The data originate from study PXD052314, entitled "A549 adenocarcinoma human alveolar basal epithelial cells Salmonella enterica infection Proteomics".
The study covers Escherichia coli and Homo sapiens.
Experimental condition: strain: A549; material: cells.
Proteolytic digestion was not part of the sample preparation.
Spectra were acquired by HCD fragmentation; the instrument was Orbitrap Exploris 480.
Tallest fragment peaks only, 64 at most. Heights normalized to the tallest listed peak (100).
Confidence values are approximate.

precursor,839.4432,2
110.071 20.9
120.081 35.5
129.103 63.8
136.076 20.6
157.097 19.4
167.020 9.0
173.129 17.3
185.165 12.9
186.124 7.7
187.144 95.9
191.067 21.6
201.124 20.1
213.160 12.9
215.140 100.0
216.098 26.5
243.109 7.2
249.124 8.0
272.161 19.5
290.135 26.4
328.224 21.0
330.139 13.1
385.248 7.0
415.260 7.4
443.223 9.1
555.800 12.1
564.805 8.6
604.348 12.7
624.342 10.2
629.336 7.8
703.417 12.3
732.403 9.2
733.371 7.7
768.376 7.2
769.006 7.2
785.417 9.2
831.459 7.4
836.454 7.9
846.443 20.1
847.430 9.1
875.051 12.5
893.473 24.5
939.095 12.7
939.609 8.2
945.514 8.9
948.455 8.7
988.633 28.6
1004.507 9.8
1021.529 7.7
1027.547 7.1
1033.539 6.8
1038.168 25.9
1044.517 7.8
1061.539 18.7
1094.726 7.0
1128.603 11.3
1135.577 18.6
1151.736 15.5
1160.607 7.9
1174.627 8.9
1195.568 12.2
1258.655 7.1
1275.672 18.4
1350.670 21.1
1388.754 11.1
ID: TLLSQNQGGKTFIVGD, probability 99%
Mods: none
Chemical formula: C73H120N20O25
Calculated monoisotopic mass: 1676.8733 Da
Error: -0.9 ppm
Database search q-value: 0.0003
Organism: Homo sapiens
Observed mass: 1676.872 Da
Order not shown by the fragments: T1-L2, G9-K10, G15-D16
Fragment assignments:
110.071 20.9 = ?
120.081 35.5 = immonium F
129.103 63.8 = internal VG-CO
136.076 20.6 = ?
157.097 19.4 = internal VG
167.020 9.0 = ?
173.129 17.3 = internal LS-CO
185.165 12.9 = internal IV-CO
186.124 7.7 = internal GK
187.144 95.9 = a2
191.067 21.6 = y2
201.124 20.1 = internal LS
213.160 12.9 = internal IV
215.140 100.0 = b2
216.098 26.5 = internal SQ
243.109 7.2 = internal QN
249.124 8.0 = internal TF
272.161 19.5 = ?
290.135 26.4 = y3
328.224 21.0 = b3
330.139 13.1 = internal SQN
385.248 7.0 = ?
415.260 7.4 = b4
443.223 9.1 = internal LSQN
555.800 12.1 = b11-H2O(2+)
564.805 8.6 = b11(2+)
604.348 12.7 = ?
624.342 10.2 = ?
629.336 7.8 = b12-H2O(2+)
703.417 12.3 = ?
732.403 9.2 = ?
733.371 7.7 = ?
768.376 7.2 = ?
769.006 7.2 = ?
785.417 9.2 = b7
831.459 7.4 = ?
836.454 7.9 = y8
846.443 20.1 = ?
847.430 9.1 = ?
875.051 12.5 = ?
893.473 24.5 = y9
939.095 12.7 = ?
939.609 8.2 = ?
945.514 8.9 = ?
948.455 8.7 = ?
988.633 28.6 = ?
1004.507 9.8 = y10-NH3
1021.529 7.7 = y10
1027.547 7.1 = b10
1033.539 6.8 = ?
1038.168 25.9 = ?
1044.517 7.8 = ?
1061.539 18.7 = ?
1094.726 7.0 = ?
1128.603 11.3 = b11
1135.577 18.6 = y11
1151.736 15.5 = ?
1160.607 7.9 = ?
1174.627 8.9 = ?
1195.568 12.2 = ?
1258.655 7.1 = b12-NH3
1275.672 18.4 = b12
1350.670 21.1 = y13
1388.754 11.1 = b13